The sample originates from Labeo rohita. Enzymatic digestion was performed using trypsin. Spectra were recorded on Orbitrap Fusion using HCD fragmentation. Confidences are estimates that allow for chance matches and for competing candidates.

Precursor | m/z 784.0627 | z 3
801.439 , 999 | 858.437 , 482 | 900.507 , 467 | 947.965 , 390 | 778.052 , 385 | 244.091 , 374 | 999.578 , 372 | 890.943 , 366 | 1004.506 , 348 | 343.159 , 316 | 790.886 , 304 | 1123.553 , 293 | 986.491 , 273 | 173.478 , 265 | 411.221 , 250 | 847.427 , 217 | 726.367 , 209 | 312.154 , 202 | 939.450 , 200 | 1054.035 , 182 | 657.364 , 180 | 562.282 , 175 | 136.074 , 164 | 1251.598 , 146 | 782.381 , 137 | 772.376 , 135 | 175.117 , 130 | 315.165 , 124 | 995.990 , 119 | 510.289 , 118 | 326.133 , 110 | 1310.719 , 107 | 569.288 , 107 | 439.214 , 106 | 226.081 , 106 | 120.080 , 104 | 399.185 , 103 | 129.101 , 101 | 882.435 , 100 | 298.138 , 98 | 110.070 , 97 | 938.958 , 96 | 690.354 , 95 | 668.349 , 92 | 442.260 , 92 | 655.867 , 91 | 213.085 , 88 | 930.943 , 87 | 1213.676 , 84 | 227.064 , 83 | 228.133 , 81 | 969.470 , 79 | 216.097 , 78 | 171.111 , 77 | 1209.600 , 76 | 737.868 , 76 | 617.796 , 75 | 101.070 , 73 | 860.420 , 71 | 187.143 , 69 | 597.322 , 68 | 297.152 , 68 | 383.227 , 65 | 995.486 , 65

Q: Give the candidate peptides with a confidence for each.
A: QDVLNSIESLQHQGGSPLNTGR 99%

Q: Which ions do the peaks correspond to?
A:
101.070: a1
110.070: H immonium
175.117: y1
216.097: a2
226.081: b2-18
227.064: b2-17
228.133: internal LN
244.091: b2
315.165: a3
326.133: b3-17
343.159: b3
439.214: b4-17
562.282: y11^2
617.796: y12-17^2
657.364: y6
726.367: y14^2
737.868: b13-18^2
778.052: precursor-18^3
782.381: y15-17^2
790.886: y15^2
847.427: y16^2
858.437: y9
882.435: y17-17^2
890.943: y17^2
938.958: y18-18^2
939.450: y18-17^2
947.965: y18^2
969.470: y10-17
986.491: y10
995.990: y19-17^2
1004.506: y19^2
1054.035: y20^2
1123.553: y11
1209.600: b11-18
Probable second peptide in the scan: VASPDVVVPTLDTVR, 2+, precursor 784.44. Ions: b2 171.111, b6 569.288, y7 801.439, y8 900.507, y9 999.578, y11 1213.676, y12 1310.719